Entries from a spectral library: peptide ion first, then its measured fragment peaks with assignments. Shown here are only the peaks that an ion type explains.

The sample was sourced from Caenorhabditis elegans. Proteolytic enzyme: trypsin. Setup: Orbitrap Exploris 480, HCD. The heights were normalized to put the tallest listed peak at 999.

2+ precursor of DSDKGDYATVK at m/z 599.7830
129.101 ... 999 "y1-H2O"
130.085 ... 325 "y1-NH3"
136.075 ... 88 "imm Y"
147.112 ... 664 "y1"
175.070 ... 137 "a2"
185.054 ... 100 "b2-H2O"
203.065 ... 123 "b2"
228.169 ... 37 "y2-H2O"
244.128 ... 137 "DK internal"
246.180 ... 271 "y2"
300.080 ... 92 "b3-H2O"
336.114 ... 41 "GDY internal"
347.228 ... 147 "y3"
418.262 ... 52 "y4"
426.668 ... 40 "b8 2+"
428.174 ... 29 "b4-H2O"
432.722 ... 46 "y8-NH3 2+"
441.237 ... 302 "y8 2+"
468.185 ... 63 "b9-H2O 2+"
485.195 ... 39 "b5-H2O"
498.751 ... 196 "y9 2+"
503.206 ... 32 "b5"
533.260 ... 74 "y10-H2O 2+"
542.266 ... 414 "y10 2+"
581.326 ... 180 "y5"
590.774 ... 424 "p-H2O 2+"
618.232 ... 168 "b6"
696.353 ... 54 "y6"
735.358 ... 69 "y7-H2O"
753.374 ... 771 "y7"
781.295 ... 94 "b7"
881.466 ... 139 "y8"
935.367 ... 258 "b9-H2O"
953.370 ... 189 "b9"
996.492 ... 129 "y9"
1034.439 ... 76 "b10-H2O"
1035.429 ... 31 "b10-NH3"
1052.447 ... 73 "b10"
Estimated confidence: 0.99